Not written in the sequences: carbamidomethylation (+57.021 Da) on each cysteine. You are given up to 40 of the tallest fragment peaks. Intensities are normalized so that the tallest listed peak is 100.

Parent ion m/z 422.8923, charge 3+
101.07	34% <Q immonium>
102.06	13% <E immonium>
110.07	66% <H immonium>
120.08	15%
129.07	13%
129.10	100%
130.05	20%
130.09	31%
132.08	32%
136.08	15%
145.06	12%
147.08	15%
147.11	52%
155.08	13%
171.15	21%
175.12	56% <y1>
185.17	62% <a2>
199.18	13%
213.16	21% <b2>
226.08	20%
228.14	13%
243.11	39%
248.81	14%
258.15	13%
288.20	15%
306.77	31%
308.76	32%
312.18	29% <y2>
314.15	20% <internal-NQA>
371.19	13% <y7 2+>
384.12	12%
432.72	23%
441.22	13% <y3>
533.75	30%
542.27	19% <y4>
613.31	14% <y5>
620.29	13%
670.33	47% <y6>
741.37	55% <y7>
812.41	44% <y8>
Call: VLNQAAGATEHR
Estimated probability: 99%
Mods: none
Monoisotopic mass: 1265.6476 Da
Error: +5.9 ppm
Cleavages seen: 9 of 11
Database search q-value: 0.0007
From protein: acetyl-CoA C-acyltransferase (POT1, A0A1D8PRL6)
Termini: one end was not made by the enzyme
Residues whose order the peaks leave open: V1-L2, N3-Q4

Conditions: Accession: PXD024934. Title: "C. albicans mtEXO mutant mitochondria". Source organism: Candida albicans. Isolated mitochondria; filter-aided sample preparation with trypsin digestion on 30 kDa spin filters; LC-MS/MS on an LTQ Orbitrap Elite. Experimental condition: material: isolated mitochondria; extract: FASP trypsin digest. Proteolysis: trypsin. Recorded with HCD fragmentation (instrument: LTQ Orbitrap Elite).